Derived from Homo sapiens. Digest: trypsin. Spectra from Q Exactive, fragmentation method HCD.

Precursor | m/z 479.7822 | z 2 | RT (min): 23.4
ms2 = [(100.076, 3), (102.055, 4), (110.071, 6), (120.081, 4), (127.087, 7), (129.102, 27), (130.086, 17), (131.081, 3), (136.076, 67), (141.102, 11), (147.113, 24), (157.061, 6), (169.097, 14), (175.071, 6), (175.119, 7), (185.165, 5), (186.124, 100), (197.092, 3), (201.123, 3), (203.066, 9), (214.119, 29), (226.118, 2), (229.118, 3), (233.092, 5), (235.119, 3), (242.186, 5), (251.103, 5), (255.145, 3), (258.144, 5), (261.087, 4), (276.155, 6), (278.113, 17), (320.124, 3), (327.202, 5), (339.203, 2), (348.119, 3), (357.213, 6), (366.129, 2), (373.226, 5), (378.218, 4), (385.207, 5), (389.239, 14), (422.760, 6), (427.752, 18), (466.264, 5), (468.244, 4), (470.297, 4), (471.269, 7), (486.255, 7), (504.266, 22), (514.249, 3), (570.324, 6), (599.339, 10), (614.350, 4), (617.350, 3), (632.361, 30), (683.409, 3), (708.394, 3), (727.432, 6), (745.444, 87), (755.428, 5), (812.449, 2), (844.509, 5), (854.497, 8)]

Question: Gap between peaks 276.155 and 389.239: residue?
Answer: Observed difference: 113.084. Matching residue: leucine or isoleucine (L/I). Residue mass: 113.084.

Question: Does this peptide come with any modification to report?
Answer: No.

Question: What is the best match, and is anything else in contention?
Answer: NVLKDLEK (0.99)

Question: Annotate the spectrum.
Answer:
| m/z | ion |
|---|---|
| 186.124 | a2 |
| 745.444 | y6 |
| 632.361 | y5 |
| 214.119 | b2 |
| 129.102 | y1-H2O |
| 147.113 | y1 |
| 504.266 | y4 |
| 130.086 | y1-NH3 |
| 389.239 | y3 |
| 486.255 | y4-H2O |
| 471.269 | precursor-NH3 2+ |
| 422.760 | y7 2+ |
| 357.213 | internal LKD |
| 276.155 | y2 |
| 570.324 | b5 |
| 727.432 | y6-H2O |
| 327.202 | b3 |
| 258.144 | y2-H2O |
| 373.226 | y6 2+ |
| 242.186 | internal LK |
| 844.509 | y7 |
| 470.297 | internal LKDL |
| 614.350 | y5-H2O |
| 102.055 | imm E |
| 201.123 | internal DL-CO |
| 683.409 | b6 |
| 197.092 | b2-NH3 |
| 229.118 | internal DL |
| 812.449 | b7 |

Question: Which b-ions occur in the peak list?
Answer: b2, b3, b5, b6 and b7.

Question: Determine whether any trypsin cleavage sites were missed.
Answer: n = 1; after K4.

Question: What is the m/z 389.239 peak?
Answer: The annotation at m/z 389.239 is y3, which stands for the last 3 residues (LEK), charge 1+.